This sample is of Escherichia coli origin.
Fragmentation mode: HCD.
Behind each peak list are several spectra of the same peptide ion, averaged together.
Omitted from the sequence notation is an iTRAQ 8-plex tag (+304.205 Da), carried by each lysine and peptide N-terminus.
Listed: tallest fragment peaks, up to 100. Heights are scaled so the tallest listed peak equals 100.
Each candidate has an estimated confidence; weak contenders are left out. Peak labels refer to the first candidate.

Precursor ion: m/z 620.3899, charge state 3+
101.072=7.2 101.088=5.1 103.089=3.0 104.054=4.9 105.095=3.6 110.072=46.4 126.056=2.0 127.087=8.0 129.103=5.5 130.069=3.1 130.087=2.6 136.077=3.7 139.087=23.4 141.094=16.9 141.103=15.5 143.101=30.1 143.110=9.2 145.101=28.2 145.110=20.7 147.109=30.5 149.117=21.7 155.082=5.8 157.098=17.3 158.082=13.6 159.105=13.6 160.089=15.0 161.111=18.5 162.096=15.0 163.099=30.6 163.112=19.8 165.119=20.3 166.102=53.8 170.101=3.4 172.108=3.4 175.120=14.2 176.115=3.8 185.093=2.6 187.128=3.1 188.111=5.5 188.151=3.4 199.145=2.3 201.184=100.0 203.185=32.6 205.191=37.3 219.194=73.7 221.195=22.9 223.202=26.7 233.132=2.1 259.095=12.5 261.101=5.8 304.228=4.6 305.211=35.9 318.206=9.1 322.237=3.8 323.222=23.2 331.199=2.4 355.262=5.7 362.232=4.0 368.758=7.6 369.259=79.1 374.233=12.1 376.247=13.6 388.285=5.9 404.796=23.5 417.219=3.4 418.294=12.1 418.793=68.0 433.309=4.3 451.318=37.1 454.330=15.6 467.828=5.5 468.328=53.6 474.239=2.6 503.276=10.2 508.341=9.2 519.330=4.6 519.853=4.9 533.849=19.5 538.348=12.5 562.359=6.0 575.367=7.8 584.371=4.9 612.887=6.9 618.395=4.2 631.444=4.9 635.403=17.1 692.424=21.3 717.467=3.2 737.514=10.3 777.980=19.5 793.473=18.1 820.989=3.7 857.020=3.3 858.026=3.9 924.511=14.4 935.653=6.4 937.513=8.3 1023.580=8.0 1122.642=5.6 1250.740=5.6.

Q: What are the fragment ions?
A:
ion	m/z
y1	451.318
y2	538.348
y3	635.403
y3 2+	318.206
y4	692.424
y5	793.473
y6	924.511
y7	1023.580
y8	1122.642
b1	737.514
b1 2+	369.259
b2 2+	418.793
b3	935.653
b3 2+	468.328
b4 2+	533.849
b5 2+	584.371
b6 2+	612.887
y1-H2O	433.309
b5-H2O 2+	575.367
immonium M	104.054
tag ion	305.211

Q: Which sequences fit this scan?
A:
1) KVVMTGPSK - confident

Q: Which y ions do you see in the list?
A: y1, y2, y3, y4, y5, y6, y7 and y8.

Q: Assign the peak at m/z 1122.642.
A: Assignment for m/z 1122.642: y8, i.e. the last 8 residues (VVMTGPSK), charge 1+.

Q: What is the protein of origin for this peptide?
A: Glyceraldehyde-3-phosphate dehydrogenase A (gapA, P0A9B2), residues 116 to 124.

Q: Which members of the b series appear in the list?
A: b1, b2, b3, b4, b5 and b6.